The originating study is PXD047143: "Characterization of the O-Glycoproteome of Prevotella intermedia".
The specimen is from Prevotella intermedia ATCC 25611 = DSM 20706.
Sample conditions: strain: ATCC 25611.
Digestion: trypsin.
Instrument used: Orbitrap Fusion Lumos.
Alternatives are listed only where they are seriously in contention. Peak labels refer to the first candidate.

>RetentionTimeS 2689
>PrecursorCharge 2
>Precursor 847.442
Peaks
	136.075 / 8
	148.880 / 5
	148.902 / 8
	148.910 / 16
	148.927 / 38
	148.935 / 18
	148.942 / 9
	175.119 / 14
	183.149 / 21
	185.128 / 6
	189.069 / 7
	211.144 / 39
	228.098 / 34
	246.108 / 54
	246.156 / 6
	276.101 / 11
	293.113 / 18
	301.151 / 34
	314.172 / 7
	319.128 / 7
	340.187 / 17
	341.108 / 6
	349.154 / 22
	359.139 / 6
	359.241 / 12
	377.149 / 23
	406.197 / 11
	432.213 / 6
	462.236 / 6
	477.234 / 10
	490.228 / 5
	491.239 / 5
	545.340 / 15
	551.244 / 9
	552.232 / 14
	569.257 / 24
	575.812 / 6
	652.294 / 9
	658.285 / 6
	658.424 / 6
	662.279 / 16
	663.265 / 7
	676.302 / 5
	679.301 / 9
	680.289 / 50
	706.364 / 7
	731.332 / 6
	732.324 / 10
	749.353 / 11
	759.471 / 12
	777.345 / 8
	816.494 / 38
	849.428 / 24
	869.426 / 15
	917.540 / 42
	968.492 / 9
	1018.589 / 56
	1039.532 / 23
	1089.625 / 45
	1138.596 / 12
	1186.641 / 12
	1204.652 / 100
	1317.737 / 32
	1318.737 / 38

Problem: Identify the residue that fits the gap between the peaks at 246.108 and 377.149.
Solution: Observed difference: 131.041. Matching residue: methionine (M). Residue mass: 131.040.

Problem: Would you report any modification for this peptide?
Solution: No modifications to list.

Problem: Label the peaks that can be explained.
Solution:
- 175.119: y1
- 185.128: int. IA
- 189.069: int. GM
- 228.098: b3-H2O
- 246.108: b3
- 246.156: y2
- 276.101: int. SGM
- 349.154: a4
- 359.139: b4-H2O
- 359.241: y3
- 377.149: b4
- 462.236: a5
- 490.228: b5
- 545.340: y5
- 658.285: b7-H2O
- 658.424: y6
- 676.302: b7
- 749.353: a8
- 759.471: y7
- 777.345: b8
- 816.494: y8
- 917.540: y9
- 1018.589: y10
- 1089.625: y11
- 1186.641: y12-H2O
- 1204.652: y12
- 1317.737: y13
- 1318.737: y13 isotope

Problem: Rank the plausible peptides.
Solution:
1) TSGMIDATTGTISVIAR (0.99)

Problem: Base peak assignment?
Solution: Assignment for m/z 1204.652: y12, i.e. the last 12 residues (DATTGTISVIAR), charge 1+.

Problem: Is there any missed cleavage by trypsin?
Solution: Zero.

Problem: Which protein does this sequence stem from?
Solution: Efflux transporter periplasmic adaptor subunit (CTI16_02265, A0AAJ3RJL4), residues 297 to 313; the same sequence is also encoded elsewhere (other genes: 13).